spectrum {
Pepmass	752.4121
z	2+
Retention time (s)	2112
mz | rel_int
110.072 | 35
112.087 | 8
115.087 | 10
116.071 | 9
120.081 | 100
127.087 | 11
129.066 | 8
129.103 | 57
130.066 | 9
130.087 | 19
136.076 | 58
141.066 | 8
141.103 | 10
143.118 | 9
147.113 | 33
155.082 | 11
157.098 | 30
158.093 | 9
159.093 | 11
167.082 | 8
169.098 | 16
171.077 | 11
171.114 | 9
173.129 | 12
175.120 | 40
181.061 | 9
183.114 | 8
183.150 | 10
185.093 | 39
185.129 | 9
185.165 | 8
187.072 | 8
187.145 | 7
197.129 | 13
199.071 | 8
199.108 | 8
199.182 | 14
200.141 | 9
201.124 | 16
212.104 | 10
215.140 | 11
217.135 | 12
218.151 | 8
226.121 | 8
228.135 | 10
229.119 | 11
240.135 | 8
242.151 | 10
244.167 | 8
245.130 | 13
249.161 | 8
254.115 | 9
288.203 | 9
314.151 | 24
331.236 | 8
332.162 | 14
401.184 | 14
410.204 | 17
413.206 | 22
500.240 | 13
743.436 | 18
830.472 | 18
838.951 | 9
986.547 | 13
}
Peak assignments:
y1	147.113
y2	218.151
y3	331.236
y7	743.436
y8	830.472
y10	986.547
b2	185.093
b3	332.162
y1-H2O	129.103
y1-NH3	130.087
y2-H2O	200.141
y2-NH3	201.124
b2-H2O	167.082
b3-H2O	314.151
b4-H2O	401.184
a2	157.098
int. PSLD	413.206
imm F	120.081
Candidate: SPFSVGVSPSLDLAK
Chance of being right: 0.99
Molecular formula: C68H110N16O22 | Precursor mass error: +7.7 ppm | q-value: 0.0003 | Protein: Filamin A (FLNA, A0A286XNP9) | Measured neutral mass: 1502.810 Da | Residues the ladder does not order: S1-P2, S4-V5, G6-V7, P9-D12

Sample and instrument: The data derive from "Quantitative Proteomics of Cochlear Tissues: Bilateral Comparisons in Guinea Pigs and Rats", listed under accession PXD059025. Species in the dataset: Rattus norvegicus and Cavia porcellus. Sample details: run type: fraction series; material: cochlea (whole tissue); health: healthy; extract: SDS-PAGE in-gel trypsin digest; fraction: gel slice 2. Peptides were generated by digestion with trypsin. MS2 spectra: HCD, acquired on Q Exactive.